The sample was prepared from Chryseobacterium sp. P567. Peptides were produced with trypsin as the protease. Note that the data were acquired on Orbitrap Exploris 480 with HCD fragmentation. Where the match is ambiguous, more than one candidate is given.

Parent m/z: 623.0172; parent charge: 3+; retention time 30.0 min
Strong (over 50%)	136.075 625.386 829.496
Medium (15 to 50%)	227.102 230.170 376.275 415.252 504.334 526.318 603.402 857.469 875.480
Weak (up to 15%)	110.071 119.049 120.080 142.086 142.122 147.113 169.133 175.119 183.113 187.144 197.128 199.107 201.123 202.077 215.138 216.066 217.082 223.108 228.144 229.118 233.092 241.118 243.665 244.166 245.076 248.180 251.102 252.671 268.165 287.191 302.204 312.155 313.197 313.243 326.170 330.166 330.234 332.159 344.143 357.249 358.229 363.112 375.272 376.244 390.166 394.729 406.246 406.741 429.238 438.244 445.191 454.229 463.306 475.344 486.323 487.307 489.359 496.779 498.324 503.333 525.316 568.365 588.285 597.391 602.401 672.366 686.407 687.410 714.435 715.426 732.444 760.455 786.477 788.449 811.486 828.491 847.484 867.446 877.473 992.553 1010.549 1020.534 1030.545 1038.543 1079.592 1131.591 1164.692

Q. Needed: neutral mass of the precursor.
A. 1866.030 Da, calculated as (m/z − 1.00728) × 3.

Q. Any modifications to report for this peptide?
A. Yes, report a TMT 6/10/11-plex tag on the N-terminus and a TMT 6/10/11-plex tag on K13.

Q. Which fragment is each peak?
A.
ion	m/z
Y immonium	136.075
b5+	625.386
y5+	829.496
b4+	526.318
y2+	504.334
b7-H2O+	857.469
y3+	603.402
y1+	376.275
int PE	227.102
b7+	875.480
y5++	415.252
intact tag	230.170
y4+	732.444
b6+	788.449
b2+	358.229
int PE-CO	199.107
a5+	597.391
int YS-H2O	233.092
int PEV	326.170
a8+	1010.549
y2-NH3+	487.307
b8+	1038.543
b8-H2O+	1020.534
int YS-CO	223.108
a2+	330.234
y4-H2O+	714.435
y6+	992.553
a4+	498.324
y5-H2O++	406.246
a7+	847.484
int YS	251.102
a6+	760.455
int PEVQ	454.229
int EV-CO	201.123
b1+	287.191
y6++	496.779
y5-NH3++	406.741
y2++	252.671
y3++	302.204
y7+	1079.592
y5-H2O+	811.486
int PAV	268.165
y2-H2O+	486.323
int YPE	390.166
int EV	229.118

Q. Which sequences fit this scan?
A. (tmt)-GAPAVYSYPEVQK(tmt), probability 0.99

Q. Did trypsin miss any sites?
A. None present.